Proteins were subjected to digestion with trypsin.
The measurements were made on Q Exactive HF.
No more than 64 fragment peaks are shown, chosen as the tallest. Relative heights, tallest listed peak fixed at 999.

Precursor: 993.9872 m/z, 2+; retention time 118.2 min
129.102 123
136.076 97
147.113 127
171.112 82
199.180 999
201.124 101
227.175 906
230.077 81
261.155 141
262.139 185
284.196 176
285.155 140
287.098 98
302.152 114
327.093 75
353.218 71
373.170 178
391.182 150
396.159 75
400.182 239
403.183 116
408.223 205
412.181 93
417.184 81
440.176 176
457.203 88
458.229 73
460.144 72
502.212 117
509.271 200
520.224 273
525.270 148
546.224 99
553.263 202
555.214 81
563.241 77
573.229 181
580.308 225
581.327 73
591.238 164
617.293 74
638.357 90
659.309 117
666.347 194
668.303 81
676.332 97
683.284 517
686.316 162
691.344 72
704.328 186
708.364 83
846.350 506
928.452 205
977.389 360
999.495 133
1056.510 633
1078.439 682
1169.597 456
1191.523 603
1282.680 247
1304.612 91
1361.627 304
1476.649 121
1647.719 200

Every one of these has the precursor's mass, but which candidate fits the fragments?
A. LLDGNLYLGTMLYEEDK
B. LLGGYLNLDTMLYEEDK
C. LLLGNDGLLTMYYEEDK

Answer: C

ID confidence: 99%
Fragment annotation: 147.113 -> y1; 262.139 -> y2; 391.182 -> y3; 520.224 -> y4; 683.284 -> y5; 846.350 -> y6; 977.389 -> y7; 1078.439 -> y8; 1191.523 -> y9; 1304.612 -> y10; 1361.627 -> y11; 1476.649 -> y12; 1647.719 -> y14; 227.175 -> b2; 129.102 -> y1-H2O; 373.170 -> y3-H2O; 502.212 -> y4-H2O; 666.347 -> b7-NH3; 199.180 -> a2; 171.112 -> internal-LG; 230.077 -> internal-ND; 284.196 -> internal-LLG; 285.155 -> internal-LGN; 287.098 -> internal-GND; 396.159 -> internal-TMY; 400.182 -> internal-LGND; 136.076 -> immonium Y